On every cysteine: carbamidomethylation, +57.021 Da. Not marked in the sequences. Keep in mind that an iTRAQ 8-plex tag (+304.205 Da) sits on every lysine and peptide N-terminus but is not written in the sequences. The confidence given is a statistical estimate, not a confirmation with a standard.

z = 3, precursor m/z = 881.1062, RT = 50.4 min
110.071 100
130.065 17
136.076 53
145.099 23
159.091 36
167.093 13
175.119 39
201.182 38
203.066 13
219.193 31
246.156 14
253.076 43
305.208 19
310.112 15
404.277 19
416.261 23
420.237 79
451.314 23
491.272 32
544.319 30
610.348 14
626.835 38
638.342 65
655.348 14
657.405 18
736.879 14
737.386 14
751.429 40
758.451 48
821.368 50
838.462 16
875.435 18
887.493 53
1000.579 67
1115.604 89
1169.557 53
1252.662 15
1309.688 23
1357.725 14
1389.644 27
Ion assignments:
y1 +R 175.119
y2 +A 246.156
y4 +GL 416.261
y5 +Q 544.319
y6 +I 657.405
y7 +T 758.451
y8 +E 887.493
y9 +L 1000.579
y10 +D 1115.604
y11 +H 1252.662
y11(2+) 626.835
y12 +G 1309.688
y12(2+) 655.348
y13(2+) +Y 736.879
b1 +D 420.237
b2 +A 491.272
b3 +F 638.342
b4 +I 751.429
b5 +S 838.462
b8 +SED 1169.557
b10 +YG 1389.644
b12(2+) +HD 821.368
a3 610.348
precursor-NH3(3+) 875.435
internal GHD 310.112
immonium H 110.071
immonium Y 136.076
y13(2+) isotope 737.386
Candidate peptides:
* DAFISSEDYGHDLETIQGLAR - 99%
Modifications: only the fixed ones
Precursor error: -0.2 ppm
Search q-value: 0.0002
Residues the ladder does not order: S6-D8, G18-L19

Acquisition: The material is from Penaeus vannamei. Sample conditions: material: hepatopancreas; treatment: white spot syndrome virus infection; time: 12 h post infection. Proteins were proteolysed with trypsin. Source instrument: Q Exactive HF.